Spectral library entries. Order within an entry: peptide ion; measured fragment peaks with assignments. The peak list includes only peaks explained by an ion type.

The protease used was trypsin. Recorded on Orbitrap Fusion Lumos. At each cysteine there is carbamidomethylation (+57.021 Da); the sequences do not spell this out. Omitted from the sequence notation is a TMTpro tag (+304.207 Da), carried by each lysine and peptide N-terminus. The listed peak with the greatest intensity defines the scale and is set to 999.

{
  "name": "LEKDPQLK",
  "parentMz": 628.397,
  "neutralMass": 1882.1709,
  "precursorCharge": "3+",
  "data": [[305.2142,157,"cleaved tag"],[390.3034,62,"a1"],[418.2988,185,"b1"],[451.3195,303,"y1"],[547.3387,312,"b2"],[547.8381,999,"b4++"],[564.4045,187,"y2"],[660.3951,102,"b6++"],[677.3809,67,"EKD internal"],[733.4462,56,"y7++"],[789.5147,919,"y4"],[904.5384,52,"y5"],[1094.6731,199,"b4"]]
}
Certainty: firm, 99%

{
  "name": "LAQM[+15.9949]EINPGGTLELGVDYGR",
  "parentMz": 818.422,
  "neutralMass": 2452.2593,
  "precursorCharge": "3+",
  "data": [[212.1026,130,"NP internal"],[259.0738,89,"M[+15.9949]E-H2O internal"],[277.0846,165,"M[+15.9949]E internal"],[313.1497,130,"PGGT internal"],[390.3027,81,"a1"],[395.2026,719,"y3"],[418.2979,402,"b1"],[489.3347,543,"b2"],[510.2285,167,"y4"],[555.2763,74,"PGGTLE internal"],[617.3930,999,"b3"],[666.3187,423,"y6"],[667.3330,225,"y13++"],[700.4316,75,"b4-CH4SO"],[764.4272,209,"b4"],[779.4024,376,"y7"],[829.4725,199,"b5-CH4SO"],[893.4700,624,"b5"],[908.4447,340,"y8"],[942.5568,81,"b6-CH4SO"],[1006.5535,177,"b6"],[1021.5278,208,"y9"],[1056.5991,145,"b7-CH4SO"],[1120.5957,298,"b7"],[1122.5748,92,"y10"],[1179.5994,173,"y11"],[1236.6187,261,"y12"],[1315.6597,78,"y13-H2O"],[1333.6709,665,"y13"],[1447.7134,238,"y14"]]
}
Certainty: good, 90%

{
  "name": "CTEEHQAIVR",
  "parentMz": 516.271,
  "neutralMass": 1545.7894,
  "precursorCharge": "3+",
  "data": [[110.0713,679,"H immonium"],[175.1189,425,"y1"],[257.1611,101,"y2-NH3"],[313.1864,102,"QAI internal"],[362.2165,249,"y6++"],[387.2714,164,"y3"],[426.7370,102,"y7++"],[458.3087,775,"y4"],[465.2453,219,"b1"],[481.2217,169,"b5++"],[545.2511,236,"b6++"],[566.2919,242,"b2"],[569.3405,242,"y5-NH3"],[580.7719,212,"b7++"],[586.3674,999,"y5"],[695.3358,447,"b3"],[723.4264,456,"y6"],[796.3824,233,"a4"],[824.3782,665,"b4"],[852.4689,248,"y7"],[981.5106,125,"y8"],[1082.5627,211,"y9"]]
}
Certainty: firm, 99%

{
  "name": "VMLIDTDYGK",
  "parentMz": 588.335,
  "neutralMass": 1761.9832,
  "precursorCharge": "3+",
  "data": [[136.0754,295,"Y immonium"],[199.0711,107,"DT-H2O internal"],[217.0813,54,"DT internal"],[229.1179,84,"ID internal"],[305.2135,65,"cleaved tag"],[314.0967,58,"DTD-H2O internal"],[332.1085,39,"DTD internal"],[376.2878,61,"a1"],[404.2821,382,"b1"],[451.3192,384,"y1"],[508.3404,999,"y2"],[535.3223,712,"b2"],[620.4106,108,"a3"],[648.4063,978,"b3"],[671.4036,319,"y3"],[761.4877,199,"b4"],[786.4272,91,"y4"],[876.5183,162,"b5"],[887.4802,35,"y5"],[1002.5065,29,"y6"],[1092.5917,148,"b7"]]
}
Certainty: firm, 99%

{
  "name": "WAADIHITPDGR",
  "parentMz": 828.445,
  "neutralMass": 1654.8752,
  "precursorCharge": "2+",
  "data": [[232.1399,767,"y2"],[305.2141,180,"cleaved tag"],[444.2206,189,"y4"],[463.2973,159,"a1"],[491.2935,263,"b1"],[499.7708,160,"b6++"],[545.2667,227,"y5"],[562.3301,132,"b2"],[633.3665,160,"b3"],[658.3490,97,"y6"],[748.3932,732,"b4"],[795.4065,266,"y7"],[819.4390,78,"parent-H2O++"],[861.4760,361,"b5"],[908.4924,999,"y8"],[970.5424,77,"a6"],[998.5316,227,"b6"],[1023.5187,105,"y9"],[1094.5510,197,"y10"],[1111.6179,110,"b7"],[1165.5972,301,"y11"],[1212.6573,94,"b8"],[1424.7340,187,"b10"]]
}
Certainty: firm, 99%